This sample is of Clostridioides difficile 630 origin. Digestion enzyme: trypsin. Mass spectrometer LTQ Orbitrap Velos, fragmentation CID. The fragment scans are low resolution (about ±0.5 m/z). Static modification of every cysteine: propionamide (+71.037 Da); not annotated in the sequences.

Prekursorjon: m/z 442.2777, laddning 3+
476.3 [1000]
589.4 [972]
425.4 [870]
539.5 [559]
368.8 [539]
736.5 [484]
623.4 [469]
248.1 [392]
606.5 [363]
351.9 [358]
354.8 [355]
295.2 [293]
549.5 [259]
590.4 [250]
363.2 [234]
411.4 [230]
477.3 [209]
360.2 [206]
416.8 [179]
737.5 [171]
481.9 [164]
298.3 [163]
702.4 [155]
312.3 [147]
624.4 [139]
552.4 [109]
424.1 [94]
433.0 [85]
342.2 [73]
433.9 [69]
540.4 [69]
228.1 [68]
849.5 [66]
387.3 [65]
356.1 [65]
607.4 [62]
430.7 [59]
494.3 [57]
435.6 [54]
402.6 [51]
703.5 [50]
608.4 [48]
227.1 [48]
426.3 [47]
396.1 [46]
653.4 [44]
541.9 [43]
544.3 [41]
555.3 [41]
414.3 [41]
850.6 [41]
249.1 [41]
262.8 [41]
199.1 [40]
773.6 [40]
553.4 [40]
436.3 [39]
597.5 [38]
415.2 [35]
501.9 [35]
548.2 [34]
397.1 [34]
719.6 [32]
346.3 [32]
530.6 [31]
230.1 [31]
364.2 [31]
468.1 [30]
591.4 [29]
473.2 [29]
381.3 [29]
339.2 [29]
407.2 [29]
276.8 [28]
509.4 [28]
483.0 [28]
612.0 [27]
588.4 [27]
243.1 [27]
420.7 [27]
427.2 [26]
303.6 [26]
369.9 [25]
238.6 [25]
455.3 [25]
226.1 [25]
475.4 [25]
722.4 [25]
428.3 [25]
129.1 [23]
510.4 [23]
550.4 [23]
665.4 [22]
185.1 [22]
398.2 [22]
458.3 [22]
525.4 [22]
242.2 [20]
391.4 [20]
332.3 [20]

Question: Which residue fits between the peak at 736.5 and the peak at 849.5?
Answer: Gap 113.0: leucine or isoleucine (L/I), residue mass 113.1.

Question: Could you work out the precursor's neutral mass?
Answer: 1323.811 Da. Working: subtract the proton mass 1.00728 from the m/z, then multiply by 3.

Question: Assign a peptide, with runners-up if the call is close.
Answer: LNKPVAILLDTK
Probability correct: 0.99
Alternatives: n/a

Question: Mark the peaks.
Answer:
248.1: y2 +TK
363.2: y3 +D
476.3: y4 +L
589.4: y5 +L
295.2: y5++
702.4: y6 +I
351.9: y6++
549.5: y10++
606.5: y11++ +N
228.1: b2 +LN
356.1: b3 +K
552.4: b5 +PV
623.4: b6 +A
312.3: b6++
736.5: b7 +I
368.8: b7++
849.5: b8 +L
425.4: b8++
481.9: b9++ +L
539.5: b10++ +D
458.3: y4-H2O
364.2: y3 iso1
477.3: y4 iso1
553.4: b5 iso1
590.4: y5 iso1
624.4: b6 iso1
703.5: y6 iso1
737.5: b7 iso1
850.6: b8 iso1

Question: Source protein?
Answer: Pyruvate kinase (pyk, Q180P2), residues 61 to 72.

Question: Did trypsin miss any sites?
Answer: None were missed.